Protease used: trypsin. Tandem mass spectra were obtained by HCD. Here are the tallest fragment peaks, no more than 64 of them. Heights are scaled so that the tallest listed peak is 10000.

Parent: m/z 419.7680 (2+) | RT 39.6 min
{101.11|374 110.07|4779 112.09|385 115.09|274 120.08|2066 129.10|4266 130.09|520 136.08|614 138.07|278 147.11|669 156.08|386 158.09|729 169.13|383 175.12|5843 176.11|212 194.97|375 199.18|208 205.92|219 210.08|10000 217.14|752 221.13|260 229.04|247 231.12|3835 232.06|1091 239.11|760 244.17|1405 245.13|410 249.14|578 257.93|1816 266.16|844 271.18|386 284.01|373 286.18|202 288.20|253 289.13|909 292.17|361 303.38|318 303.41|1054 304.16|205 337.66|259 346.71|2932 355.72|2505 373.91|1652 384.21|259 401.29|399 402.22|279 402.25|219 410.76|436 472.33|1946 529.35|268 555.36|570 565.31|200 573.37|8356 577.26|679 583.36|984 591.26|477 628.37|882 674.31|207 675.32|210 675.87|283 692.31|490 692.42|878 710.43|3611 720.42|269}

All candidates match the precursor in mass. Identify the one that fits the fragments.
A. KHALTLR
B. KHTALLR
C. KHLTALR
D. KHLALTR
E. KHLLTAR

KHTALLR (B). Matched b and y ion counts: 6 for A, 8 for B, 6 for C, 5 for D and 5 for E.

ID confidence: very high, 99%
Explained peaks: a(1) (101.11), Imm-H (110.07), Imm-R-NH3 (112.09), y(1)-NH3 (158.09), y(1) (175.12), int. HT (239.11), b(2)-NH3 (249.14), b(2) (266.16), y(2)-NH3 (271.18), int. TAL (286.18), y(2) (288.20), y(6)-H2O 2+ (346.71), y(6) 2+ (355.72), y(3) (401.29), precursor-H2O 2+ (410.76), y(4) (472.33), y(5)-H2O (555.36), y(5) (573.37), y(6)-H2O (692.42), y(6) (710.43)